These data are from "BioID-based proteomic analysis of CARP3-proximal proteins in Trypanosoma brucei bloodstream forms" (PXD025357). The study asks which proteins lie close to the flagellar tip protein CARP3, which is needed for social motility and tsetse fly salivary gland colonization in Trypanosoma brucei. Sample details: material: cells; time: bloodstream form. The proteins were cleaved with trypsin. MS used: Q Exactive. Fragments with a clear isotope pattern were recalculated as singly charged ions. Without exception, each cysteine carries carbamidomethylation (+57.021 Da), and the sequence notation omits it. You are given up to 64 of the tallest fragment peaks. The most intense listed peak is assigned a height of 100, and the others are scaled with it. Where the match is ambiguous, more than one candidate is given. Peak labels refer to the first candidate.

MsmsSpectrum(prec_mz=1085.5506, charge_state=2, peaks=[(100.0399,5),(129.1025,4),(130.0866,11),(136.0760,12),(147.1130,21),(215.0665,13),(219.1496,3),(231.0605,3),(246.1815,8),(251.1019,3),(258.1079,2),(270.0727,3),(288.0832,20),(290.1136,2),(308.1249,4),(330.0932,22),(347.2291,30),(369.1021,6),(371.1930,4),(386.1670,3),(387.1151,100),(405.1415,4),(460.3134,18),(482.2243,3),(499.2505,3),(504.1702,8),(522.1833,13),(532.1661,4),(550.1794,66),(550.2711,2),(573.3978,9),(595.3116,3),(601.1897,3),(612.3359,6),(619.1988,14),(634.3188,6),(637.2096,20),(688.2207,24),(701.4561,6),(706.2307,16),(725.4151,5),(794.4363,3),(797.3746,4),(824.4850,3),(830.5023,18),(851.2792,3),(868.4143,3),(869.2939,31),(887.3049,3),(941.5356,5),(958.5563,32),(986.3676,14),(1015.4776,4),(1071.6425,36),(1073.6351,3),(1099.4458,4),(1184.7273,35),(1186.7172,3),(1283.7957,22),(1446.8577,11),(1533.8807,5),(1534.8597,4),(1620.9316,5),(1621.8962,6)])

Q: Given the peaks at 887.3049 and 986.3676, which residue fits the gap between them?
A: The two peaks differ by 99.0627; this matches valine (V), residue mass 99.0684.

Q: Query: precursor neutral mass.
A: Applying (m/z − 1.00728) × 2 yields 2169.087 Da.

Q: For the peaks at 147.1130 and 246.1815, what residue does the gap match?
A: The step is 99.0685; valine (V) has residue mass 99.0684 and matches it.

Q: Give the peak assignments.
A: 147.1130 y1 +K, 246.1815 y2 +V, 347.2291 y3 +T, 460.3134 y4 +L, 573.3978 y5 +I, 701.4561 y6 +Q, 830.5023 y7 +E, 958.5563 y8 +Q, 1071.6425 y9 +L, 1184.7273 y10 +L, 1283.7957 y11 +V, 1446.8577 y12 +Y, 1533.8807 y13 +S, 1620.9316 y14 +S, 100.0399 b1 +[Acetyl]-G, 215.0665 b2 +D, 330.0932 b3 +D, 387.1151 b4 +G, 550.1794 b5 +Y, 637.2096 b6 +S, 887.3049 b8 +SY, 986.3676 b9 +V, 129.1025 y1-H2O, 130.0866 y1-NH3, 941.5356 y8-NH3, 369.1021 b4-H2O, 532.1661 b5-H2O, 619.1988 b6-H2O, 706.2307 b7-H2O, 869.2939 b8-H2O, 522.1833 a5, 231.0605 int. DD, 251.1019 int. YS, 258.1079 int. QE, 288.0832 int. DDG, 290.1136 int. GYS-H2O, 308.1249 int. GYS, 371.1930 int. LQE, 386.1670 int. QEQ, 499.2505 int. LQEQ, 136.0760 imm. Y

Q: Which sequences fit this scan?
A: [Acetyl]-GDDGYSSYVLLQEQILTVK
Confidence in the match: secure, 99%
Not ruled out: none found

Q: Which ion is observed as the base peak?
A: m/z 387.1151 is b4: the first 4 residues (GDDG), charge 1+.

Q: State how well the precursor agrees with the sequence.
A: The error is +1.2 ppm, given a calculated m/z of 1085.5493.

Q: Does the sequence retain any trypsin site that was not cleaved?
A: Count: 0.